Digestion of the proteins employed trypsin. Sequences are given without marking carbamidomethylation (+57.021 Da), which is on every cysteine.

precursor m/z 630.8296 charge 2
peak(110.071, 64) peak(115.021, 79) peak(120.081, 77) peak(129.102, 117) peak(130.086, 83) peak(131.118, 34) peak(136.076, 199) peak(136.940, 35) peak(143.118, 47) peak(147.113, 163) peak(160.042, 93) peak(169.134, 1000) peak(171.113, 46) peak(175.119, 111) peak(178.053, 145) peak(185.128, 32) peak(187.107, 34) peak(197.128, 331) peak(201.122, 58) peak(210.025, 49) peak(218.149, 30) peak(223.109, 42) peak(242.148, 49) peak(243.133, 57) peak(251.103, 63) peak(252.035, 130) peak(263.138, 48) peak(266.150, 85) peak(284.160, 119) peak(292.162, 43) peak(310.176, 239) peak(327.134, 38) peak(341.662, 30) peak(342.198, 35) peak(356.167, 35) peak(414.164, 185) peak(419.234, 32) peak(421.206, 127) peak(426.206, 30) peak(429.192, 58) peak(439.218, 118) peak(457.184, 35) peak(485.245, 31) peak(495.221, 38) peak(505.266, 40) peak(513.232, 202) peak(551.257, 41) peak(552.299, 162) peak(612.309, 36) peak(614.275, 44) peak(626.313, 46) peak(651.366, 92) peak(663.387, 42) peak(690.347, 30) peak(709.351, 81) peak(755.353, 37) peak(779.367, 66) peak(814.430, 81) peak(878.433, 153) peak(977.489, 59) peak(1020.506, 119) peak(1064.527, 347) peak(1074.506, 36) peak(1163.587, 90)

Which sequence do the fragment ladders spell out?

The neutral mass calculated from the precursor m/z 630.8296 and charge 2+ is 1259.645 Da.

y series, reading in from the C-terminus, initial value water plus a proton (19.018):
y1 147.113: +128.095 = K
y2 310.176: +163.063 = Y
y3 439.218: +129.042 = E
y4 552.299: +113.081 = L/I
y5 651.366: +99.067 = V
y6 814.430: +163.064 = Y
y7 977.489: +163.059 = Y
y8 1064.527: +87.038 = S
y9 1163.587: +99.060 = V
MH+ - last y ion: 97.06 = P

b series | from N-terminus | start H+ (1.007):
b2 197.128: +196.121 = a gap that may be P + V (this step gives no order)
b3 284.160: +87.032 = S
b? 709.351: +425.191 = a gap, left open

This spectrum was matched to PVSYYVIEYK, which has a computed mass of 1259.644 Da. The mass differences alone cannot distinguish L from I.

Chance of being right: 99%
Ion assignments: 147.11 = y1 | 310.18 = y2 | 439.22 = y3 | 552.30 = y4 | 651.37 = y5 | 814.43 = y6 | 977.49 = y7 | 1064.53 = y8 | 1163.59 = y9 | 197.13 = b2 | 284.16 = b3 | 709.35 = b6 | 129.10 = y1-H2O | 130.09 = y1-NH3 | 292.16 = y2-H2O | 421.21 = y3-H2O | 266.15 = b3-H2O | 169.13 = a2 | 187.11 = int VS | 223.11 = int SY-CO | 243.13 = int IE | 251.10 = int SY | 263.14 = int YV | 327.13 = int YY | 342.20 = int VIE | 414.16 = int SYY | 505.27 = int YVIE | 513.23 = int VSYY | 136.08 = imm. Y